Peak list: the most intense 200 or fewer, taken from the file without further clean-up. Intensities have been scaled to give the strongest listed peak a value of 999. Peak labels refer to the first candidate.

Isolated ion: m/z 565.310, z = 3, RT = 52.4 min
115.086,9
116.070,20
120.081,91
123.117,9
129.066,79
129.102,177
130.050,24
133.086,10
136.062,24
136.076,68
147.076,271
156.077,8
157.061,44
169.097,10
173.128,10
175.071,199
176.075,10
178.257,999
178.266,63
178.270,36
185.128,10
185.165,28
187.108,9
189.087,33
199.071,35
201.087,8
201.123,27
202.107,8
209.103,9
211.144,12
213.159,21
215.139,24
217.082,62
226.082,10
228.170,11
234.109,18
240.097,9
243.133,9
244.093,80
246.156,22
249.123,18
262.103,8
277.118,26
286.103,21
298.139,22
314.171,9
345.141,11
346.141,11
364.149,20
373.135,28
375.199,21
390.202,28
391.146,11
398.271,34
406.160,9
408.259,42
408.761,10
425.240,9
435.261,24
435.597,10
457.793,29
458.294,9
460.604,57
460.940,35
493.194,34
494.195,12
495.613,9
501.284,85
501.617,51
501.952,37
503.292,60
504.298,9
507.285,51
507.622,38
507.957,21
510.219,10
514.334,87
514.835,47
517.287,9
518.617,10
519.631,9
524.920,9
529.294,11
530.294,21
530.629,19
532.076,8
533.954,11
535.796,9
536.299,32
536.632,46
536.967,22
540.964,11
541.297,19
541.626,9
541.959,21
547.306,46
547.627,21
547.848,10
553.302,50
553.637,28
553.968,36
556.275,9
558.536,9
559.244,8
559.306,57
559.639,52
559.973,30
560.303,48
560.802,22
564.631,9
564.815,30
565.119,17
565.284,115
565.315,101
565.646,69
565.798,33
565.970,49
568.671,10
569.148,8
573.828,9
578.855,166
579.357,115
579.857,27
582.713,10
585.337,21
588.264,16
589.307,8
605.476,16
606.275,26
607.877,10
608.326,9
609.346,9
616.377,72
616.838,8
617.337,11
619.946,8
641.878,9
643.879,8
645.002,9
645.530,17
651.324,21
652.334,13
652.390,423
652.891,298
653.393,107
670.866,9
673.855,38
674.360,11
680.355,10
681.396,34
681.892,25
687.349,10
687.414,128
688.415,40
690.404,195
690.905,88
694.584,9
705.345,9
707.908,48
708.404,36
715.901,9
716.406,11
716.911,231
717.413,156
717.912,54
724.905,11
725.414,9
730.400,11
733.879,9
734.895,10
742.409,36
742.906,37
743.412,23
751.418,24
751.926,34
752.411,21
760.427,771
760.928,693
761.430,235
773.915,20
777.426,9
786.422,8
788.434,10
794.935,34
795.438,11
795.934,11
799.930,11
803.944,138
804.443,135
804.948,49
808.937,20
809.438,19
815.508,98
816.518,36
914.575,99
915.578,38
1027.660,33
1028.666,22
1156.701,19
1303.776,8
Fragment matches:
y2 +RA	246.156
y3 +E	375.199
y4 +K	503.292
y5 +I	616.377
y6 +A	687.414
y7 +K	815.508
y7^2+	408.259
y8 +V	914.575
y8^2+	457.793
y9 +I	1027.660
y9^2+	514.334
y10 +E	1156.701
y10^2+	578.855
y11 +F	1303.776
y11^2+	652.390
y12^2+ +E	716.911
y13^2+ +S	760.427
y13^3+	507.285
y14^2+ +S	803.944
y14^3+	536.299
b2 +SS	175.071
b3 +S	262.103
b4 +E	391.146
y11-NH3^2+	643.879
y12-H2O^2+	707.908
y13-H2O^2+	751.418
y14-H2O^2+	794.935
b2-H2O	157.061
b3-H2O	244.093
b4-H2O	373.135
a2	147.076
a3	234.109
p-H2O^3+	559.306
internal AI	185.128
internal IV-CO	185.165
internal SE-CO	189.087
internal SE-H2O	199.071
internal IV	213.159
internal EI-CO	215.139
internal SE	217.082
internal VK	228.170
internal EI	243.133
internal EF-CO	249.123
internal EF	277.118
internal SEF-H2O	346.141
internal SEF	364.149
internal FEI	390.202
internal EFE	406.160
internal SEFE	493.194
Imm-F	120.081
b2 13C	176.075
y7^2+ 13C	408.761
y8^2+ 13C	458.294
internal SEFE 13C	494.195
y4 13C	504.298
y13^3+ 13C	507.622
y13^3+ 13C2	507.957
y9^2+ 13C	514.835
y14^3+ 13C	536.632
y14^3+ 13C2	536.967
p-H2O^3+ 13C	559.639
p-H2O^3+ 13C2	559.973
p-H2O^3+ 13C3	560.303
y10^2+ 13C	579.357
y10^2+ 13C2	579.857
y11^2+ 13C	652.891
y11^2+ 13C2	653.393
y6 13C	688.415
y12-H2O^2+ 13C	708.404
y12^2+ 13C	717.413
y12^2+ 13C2	717.912
y13-H2O^2+ 13C	751.926
y13^2+ 13C	760.928
y13^2+ 13C2	761.430
y14-H2O^2+ 13C	795.438
y14-H2O^2+ 13C2	795.934
y14^2+ 13C	804.443
y14^2+ 13C2	804.948
y7 13C	816.518
y8 13C	915.578
y9 13C	1028.666
Candidate: SSSEFEIVKAIKERA
Reliability: very strong, 99%
Also possible: -
Calculated monoisotopic mass: 1692.9046 Da
Share of listed intensity explained: 62%
Cleavages seen: 13 of 14
Protein: Alpha-centractin (ACTR1A, P61163)
Location: 207-221
Precursor neutral mass: 1692.908 Da
Order taken from the database: R14-A15

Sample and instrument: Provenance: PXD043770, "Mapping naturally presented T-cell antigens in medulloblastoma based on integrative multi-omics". Species sampled: Homo sapiens. These peptides were analyzed without prior protease digestion. Spectra were recorded on Orbitrap Fusion Lumos using HCD fragmentation.